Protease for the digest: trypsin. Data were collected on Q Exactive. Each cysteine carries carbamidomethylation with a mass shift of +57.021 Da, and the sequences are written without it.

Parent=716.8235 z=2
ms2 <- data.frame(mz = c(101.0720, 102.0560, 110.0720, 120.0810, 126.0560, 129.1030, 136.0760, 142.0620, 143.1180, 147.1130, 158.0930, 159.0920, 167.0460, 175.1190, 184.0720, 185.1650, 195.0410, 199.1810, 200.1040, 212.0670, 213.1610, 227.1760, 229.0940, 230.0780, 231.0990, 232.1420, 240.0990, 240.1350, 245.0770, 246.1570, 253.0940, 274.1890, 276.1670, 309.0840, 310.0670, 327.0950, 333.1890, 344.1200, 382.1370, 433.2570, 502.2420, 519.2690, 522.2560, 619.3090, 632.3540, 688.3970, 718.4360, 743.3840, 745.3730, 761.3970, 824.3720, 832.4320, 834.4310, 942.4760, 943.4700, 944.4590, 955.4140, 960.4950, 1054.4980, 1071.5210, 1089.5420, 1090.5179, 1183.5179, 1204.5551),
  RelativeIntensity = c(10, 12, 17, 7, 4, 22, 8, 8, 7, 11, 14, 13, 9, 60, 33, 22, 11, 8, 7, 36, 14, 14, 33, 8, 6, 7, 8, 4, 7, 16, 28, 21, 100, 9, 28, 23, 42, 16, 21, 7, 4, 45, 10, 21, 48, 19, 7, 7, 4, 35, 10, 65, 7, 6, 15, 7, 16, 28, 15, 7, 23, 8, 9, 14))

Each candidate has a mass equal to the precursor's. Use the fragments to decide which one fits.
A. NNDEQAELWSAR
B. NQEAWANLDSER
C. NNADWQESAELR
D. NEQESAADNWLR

NNDEQAELWSAR, labeled A. The b and y ions that match come to 12 for A, 2 for B, 4 for C and 1 for D.

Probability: 0.99
Peaks accounted for:
y_7: 832.4320
y_1: 175.1190
y_5: 632.3540
y_4: 519.2690
y_3: 333.1890
b_2-NH3: 212.0670
y_6: 761.3970
b_2: 229.0940
y_8: 960.4950
b_3-NH3: 327.0950
y_9: 1089.5420
y_2: 246.1570
b_3: 344.1200
y_8-NH3: 943.4700
y_10: 1204.5551
y_1-NH3: 158.0930
Imm-W: 159.0920
Imm-E: 102.0560
Imm-Q: 101.0720
internal-ND: 230.0780
internal-DE: 245.0770
y_9-H2O: 1071.5210
y_6-H2O: 743.3840
internal-QA: 200.1040
y_8-H2O: 942.4760
y_4-NH3: 502.2420